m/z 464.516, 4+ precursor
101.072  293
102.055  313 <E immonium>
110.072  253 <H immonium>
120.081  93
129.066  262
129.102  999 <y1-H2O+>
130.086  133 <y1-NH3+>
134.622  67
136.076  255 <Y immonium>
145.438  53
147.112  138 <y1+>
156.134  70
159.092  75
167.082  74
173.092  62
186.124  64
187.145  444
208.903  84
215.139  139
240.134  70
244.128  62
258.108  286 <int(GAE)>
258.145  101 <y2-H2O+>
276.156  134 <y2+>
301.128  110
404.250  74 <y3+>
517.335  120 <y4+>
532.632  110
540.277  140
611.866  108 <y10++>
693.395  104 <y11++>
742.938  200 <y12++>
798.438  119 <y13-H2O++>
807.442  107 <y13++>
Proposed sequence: IGAEVYHNLKNVIKEK (confidence 99%)
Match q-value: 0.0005; Stretches of unproven order: I1-A3, H7-V12

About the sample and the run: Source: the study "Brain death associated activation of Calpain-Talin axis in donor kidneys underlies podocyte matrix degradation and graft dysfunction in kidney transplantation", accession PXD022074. The sample was taken from Homo sapiens. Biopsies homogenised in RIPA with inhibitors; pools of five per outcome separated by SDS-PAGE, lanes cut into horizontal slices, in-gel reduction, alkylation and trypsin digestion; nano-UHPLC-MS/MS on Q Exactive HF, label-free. Conditions of this sample: run type: fraction series; material: kidney cortex biopsy, pooled; fraction: gel slice 14. Enzymatic digestion was performed using trypsin. Instrument = Q Exactive HF.